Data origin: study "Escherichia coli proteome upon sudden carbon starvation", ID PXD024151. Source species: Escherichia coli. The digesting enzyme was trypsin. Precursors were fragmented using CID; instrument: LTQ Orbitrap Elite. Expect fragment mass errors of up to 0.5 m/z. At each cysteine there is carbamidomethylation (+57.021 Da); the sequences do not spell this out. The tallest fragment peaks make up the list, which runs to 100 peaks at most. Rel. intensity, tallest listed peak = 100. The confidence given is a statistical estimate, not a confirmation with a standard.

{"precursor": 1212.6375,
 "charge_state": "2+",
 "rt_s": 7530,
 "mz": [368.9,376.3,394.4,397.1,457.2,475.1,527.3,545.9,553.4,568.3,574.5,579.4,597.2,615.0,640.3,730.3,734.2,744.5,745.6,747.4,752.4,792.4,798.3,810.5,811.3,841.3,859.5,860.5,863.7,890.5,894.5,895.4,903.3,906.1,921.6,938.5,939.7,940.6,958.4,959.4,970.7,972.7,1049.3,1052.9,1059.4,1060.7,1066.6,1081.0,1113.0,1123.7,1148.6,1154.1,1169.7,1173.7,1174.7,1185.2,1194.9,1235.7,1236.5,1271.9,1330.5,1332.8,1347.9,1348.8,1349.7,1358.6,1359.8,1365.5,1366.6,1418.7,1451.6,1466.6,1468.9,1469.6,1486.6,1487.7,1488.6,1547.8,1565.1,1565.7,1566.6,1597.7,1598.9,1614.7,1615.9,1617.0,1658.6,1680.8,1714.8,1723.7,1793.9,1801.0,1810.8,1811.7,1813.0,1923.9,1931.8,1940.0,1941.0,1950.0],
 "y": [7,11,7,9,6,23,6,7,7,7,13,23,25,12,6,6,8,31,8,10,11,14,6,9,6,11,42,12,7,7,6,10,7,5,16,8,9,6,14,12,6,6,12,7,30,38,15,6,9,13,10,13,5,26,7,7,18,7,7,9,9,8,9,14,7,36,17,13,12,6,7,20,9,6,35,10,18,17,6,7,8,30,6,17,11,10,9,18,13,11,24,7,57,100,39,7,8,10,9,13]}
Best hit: TVNGLEPVQQGEITVDGIVVNDK, probability 0.99
Elemental formula: C104H174N28O38 | Backbone bonds with an ion: 12 of 22 | Protein's organism: Escherichia coli | Measured neutral mass: 2423.260 Da
Explained peaks: 1810.8 (y17) | 859.5 (y8) | 1358.6 (y13) | 1486.6 (y14) | 744.5 (y7) | 1597.7 (y15-NH3) | 1059.4 (y10) | 597.2 (b6-NH3) | 1793.9 (y17-NH3) | 475.1 (y4) | 1466.6 (b14) | 1680.8 (b16) | 1547.8 (b15-H2O) | 1614.7 (y15) | 1359.8 (y13 iso1) | 921.6 (b9-NH3) | 1066.6 (b10) | 958.4 (y9) | 792.4 (b8-H2O) | 1365.5 (b13) | 1950.0 (b19) | 1123.7 (b11) | 860.5 (y8 iso1) | 1366.6 (b13 iso1) | 1049.3 (b10-NH3) | 376.3 (y3) | 841.3 (y8-H2O) | 1940.0 (y18) | 1487.7 (y14 iso1) | 810.5 (b8) | 1941.0 (y18 iso1) | 938.5 (b9) | 745.6 (y7 iso1) | 1931.8 (b19-H2O) | 1566.6 (b15 iso1) | 1565.7 (b15) | 1469.6 (y14-NH3) | 970.7 (y18²⁺) | 906.1 (y17²⁺)